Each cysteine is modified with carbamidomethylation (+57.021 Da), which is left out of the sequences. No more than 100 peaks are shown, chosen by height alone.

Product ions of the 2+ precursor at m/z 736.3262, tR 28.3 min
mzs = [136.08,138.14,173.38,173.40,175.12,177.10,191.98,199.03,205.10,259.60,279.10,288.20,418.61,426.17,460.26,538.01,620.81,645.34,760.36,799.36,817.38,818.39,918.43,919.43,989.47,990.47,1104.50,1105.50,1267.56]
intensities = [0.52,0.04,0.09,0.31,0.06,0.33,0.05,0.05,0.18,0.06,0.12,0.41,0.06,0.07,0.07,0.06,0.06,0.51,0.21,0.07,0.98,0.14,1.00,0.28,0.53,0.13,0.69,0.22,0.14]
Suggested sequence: GFYDATGDGQGDIR
Probability correct: 0.99
Competing matches: none
Mods: none; Calculated monoisotopic mass: 1470.6375 Da; Precursor mass error: +0.2 ppm; Share of listed intensity explained: 89%; Backbone bonds with an ion: 10 of 13; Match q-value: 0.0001; Observed mass: 1470.638 Da; Order not shown by the fragments: G1-F2, G9-Q10, G11-D12
Fragment matches: 136.08 immonium Y | 175.12 y1 | 177.10 a2 | 205.10 b2 | 279.10 int(YD) | 288.20 y2 | 426.17 int(FYD) | 460.26 y4 | 645.34 y6 | 760.36 y7 | 817.38 y8 | 818.39 y8 isotope | 918.43 y9 | 919.43 y9 isotope | 989.47 y10 | 990.47 y10 isotope | 1104.50 y11 | 1105.50 y11 isotope | 1267.56 y12

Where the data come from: This one is from Ferrimicrobium acidiphilum DSM 19497. Experimental condition: run type: fraction series; strain: DSM 19497; material: cells; fraction: basic reverse phase fraction 04. Proteins were proteolysed with trypsin. For these measurements the instrument was Orbitrap Fusion and fragmentation was done by HCD.